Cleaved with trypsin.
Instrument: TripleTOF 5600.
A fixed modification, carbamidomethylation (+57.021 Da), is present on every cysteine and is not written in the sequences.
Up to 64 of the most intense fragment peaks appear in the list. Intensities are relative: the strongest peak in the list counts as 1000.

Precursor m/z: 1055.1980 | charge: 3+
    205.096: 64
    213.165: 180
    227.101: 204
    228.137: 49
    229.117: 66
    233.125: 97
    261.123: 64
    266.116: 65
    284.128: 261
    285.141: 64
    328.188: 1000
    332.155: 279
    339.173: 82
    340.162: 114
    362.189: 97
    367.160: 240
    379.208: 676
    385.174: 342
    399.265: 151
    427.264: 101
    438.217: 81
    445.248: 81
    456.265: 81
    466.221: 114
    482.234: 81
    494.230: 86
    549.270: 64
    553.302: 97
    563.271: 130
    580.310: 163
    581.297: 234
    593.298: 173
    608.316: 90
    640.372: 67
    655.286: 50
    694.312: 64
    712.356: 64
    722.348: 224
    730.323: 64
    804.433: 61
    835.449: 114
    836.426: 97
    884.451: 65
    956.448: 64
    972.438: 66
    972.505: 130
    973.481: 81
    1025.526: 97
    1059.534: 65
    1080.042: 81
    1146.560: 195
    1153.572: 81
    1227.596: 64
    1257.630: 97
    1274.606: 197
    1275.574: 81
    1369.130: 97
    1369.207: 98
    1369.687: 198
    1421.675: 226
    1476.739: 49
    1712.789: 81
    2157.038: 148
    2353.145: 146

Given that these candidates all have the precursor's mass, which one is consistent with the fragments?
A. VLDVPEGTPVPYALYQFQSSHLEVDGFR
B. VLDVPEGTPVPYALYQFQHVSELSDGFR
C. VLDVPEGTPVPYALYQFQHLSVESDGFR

Choose A, VLDVPEGTPVPYALYQFQSSHLEVDGFR. b and y ions matched in the spectrum: 15 for A, 11 for B and 11 for C.

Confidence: almost certain
Marked peaks: 379.208 = y3, 494.230 = y4, 593.298 = y5, 722.348 = y6, 972.505 = y8, 1059.534 = y9, 1146.560 = y10, 1274.606 = y11, 1421.675 = y12, 1712.789 = y14, 2157.038 = y18, 2353.145 = y20, 1227.596 = y21 2+, 328.188 = b3, 427.264 = b4, 362.189 = y3-NH3, 205.096 = internal-GF, 227.101 = internal-PE, 229.117 = internal-LD, 261.123 = internal-PY, 385.174 = internal-PEGT